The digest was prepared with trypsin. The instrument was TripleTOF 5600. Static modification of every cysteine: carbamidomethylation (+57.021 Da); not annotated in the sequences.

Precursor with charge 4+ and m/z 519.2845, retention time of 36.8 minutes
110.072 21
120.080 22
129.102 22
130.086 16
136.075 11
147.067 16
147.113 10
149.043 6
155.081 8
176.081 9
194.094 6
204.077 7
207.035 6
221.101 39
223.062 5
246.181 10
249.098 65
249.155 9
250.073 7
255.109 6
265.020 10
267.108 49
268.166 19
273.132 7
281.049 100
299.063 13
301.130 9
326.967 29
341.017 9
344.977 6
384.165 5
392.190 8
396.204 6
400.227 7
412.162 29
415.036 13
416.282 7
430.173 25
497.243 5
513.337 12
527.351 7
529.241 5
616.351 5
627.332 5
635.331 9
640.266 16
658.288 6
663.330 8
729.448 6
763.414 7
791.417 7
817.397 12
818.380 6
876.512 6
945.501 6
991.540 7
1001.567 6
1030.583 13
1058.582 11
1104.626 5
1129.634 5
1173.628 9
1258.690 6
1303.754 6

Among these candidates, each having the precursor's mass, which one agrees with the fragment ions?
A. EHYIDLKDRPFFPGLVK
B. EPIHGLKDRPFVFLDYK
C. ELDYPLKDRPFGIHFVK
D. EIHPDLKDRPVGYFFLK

A; EHYIDLKDRPFFPGLVK.

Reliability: high
Peak identities: y1 +K 147.113, y2 +V 246.181, y4 +GL 416.282, y5 +P 513.337, y11 1303.754, b2 +EH 267.108, b3 +Y 430.173, b5 +ID 658.288, y1-H2O 129.102, y1-NH3 130.086, b2-H2O 249.098, b3-H2O 412.162, b5-H2O 640.266, internal-PGL 268.166, internal-HYID 529.241, imm H 110.072, imm F 120.080, imm Y 136.075